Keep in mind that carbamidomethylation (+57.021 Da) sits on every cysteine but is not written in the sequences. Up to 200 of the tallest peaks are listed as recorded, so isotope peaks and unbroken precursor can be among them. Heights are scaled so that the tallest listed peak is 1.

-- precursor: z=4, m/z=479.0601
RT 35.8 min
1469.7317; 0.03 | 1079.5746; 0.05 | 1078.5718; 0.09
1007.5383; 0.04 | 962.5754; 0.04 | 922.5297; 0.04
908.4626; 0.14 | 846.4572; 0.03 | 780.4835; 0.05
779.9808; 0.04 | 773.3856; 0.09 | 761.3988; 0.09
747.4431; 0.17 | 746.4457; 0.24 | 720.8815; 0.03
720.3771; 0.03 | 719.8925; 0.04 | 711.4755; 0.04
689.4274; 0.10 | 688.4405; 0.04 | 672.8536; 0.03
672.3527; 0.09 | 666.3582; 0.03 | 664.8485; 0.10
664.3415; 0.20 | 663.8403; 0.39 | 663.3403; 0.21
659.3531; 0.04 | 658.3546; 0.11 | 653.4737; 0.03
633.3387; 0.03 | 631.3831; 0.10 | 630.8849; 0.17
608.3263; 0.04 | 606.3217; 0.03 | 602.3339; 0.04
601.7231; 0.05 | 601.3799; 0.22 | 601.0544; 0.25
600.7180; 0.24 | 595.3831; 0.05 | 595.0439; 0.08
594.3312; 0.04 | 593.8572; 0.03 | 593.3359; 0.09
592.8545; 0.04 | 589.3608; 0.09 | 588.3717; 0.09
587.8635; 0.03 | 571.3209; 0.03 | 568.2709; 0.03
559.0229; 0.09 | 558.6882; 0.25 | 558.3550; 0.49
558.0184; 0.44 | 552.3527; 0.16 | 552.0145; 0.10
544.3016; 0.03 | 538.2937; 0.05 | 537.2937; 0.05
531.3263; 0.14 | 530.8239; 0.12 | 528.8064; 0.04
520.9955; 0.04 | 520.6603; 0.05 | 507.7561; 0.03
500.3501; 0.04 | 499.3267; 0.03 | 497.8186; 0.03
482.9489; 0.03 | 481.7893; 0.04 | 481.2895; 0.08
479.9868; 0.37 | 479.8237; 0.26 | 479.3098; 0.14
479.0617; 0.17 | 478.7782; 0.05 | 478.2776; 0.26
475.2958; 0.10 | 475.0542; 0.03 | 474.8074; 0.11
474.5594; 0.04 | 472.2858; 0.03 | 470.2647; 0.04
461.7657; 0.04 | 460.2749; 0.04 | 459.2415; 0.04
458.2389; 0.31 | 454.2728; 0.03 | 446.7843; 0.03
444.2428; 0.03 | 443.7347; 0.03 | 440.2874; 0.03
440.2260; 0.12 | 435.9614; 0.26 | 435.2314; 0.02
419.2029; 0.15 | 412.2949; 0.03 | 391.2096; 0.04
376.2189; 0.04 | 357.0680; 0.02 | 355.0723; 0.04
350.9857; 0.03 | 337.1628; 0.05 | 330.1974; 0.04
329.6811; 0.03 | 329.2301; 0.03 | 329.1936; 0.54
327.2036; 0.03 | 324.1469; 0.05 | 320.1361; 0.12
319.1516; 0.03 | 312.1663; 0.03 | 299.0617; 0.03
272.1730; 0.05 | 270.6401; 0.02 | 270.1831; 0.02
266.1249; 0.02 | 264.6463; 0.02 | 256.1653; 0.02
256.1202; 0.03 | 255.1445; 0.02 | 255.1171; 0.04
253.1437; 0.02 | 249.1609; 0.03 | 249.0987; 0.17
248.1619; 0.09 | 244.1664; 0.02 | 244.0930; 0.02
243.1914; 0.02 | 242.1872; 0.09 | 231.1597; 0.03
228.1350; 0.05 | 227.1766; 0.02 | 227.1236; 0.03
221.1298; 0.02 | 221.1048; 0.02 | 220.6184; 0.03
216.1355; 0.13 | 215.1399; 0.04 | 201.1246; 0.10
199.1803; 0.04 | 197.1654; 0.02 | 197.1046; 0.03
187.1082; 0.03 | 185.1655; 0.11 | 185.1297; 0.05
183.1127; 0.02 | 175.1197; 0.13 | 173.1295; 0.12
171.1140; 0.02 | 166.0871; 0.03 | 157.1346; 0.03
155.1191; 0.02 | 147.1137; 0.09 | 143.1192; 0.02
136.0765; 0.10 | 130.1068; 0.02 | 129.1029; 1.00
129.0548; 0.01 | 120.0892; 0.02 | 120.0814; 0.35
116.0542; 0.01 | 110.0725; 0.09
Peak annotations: 147.1137 = y(1) +K | 248.1619 = y(2) +T | 376.2189 = y(3) +Q | 475.2958 = y(4) +V | 588.3717 = y(5) +L | 689.4274 = y(6) +T | 746.4457 = y(7) +G | 481.2895 = y(9)^2+ +SK | 530.8239 = y(10)^2+ +V | 630.8849 = y(12)^2+ +SL | 779.9808 = y(15)^2+ +GLK | 558.0184 = y(16)^3+ +L | 600.7180 = y(17)^3+ +K | 242.1872 = b(2) +IK | 412.2949 = b(4) +LG | 653.4737 = b(6) +LK | 129.1029 = y(1)-H2O | 472.2858 = y(9)-H2O^2+ | 474.5594 = p-H2O^4+ | 474.8074 = p-NH3^4+ | 479.0617 = p^4+ | 130.1068 = y(1)-H2O 13C | 243.1914 = b(2) 13C | 475.0542 = p-NH3^4+ 13C | 479.3098 = p^4+ 13C | 481.7893 = y(9)^2+ 13C | 531.3263 = y(10)^2+ 13C | 558.3550 = y(16)^3+ 13C | 558.6882 = y(16)^3+ 13C2 | 559.0229 = y(16)^3+ 13C3 | 601.0544 = y(17)^3+ 13C | 631.3831 = y(12)^2+ 13C | 747.4431 = y(7) 13C | 780.4835 = y(15)^2+ 13C
Leading candidate: IKLGLKSLVSKGTLVQTK, 70%; alternatively IKLGIKSLVSKGTLVQTK, 30%
These differ only by I and L, which have the same mass.

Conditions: Source species: Homo sapiens. The peptides come from proteins digested with trypsin. Frag. method: HCD.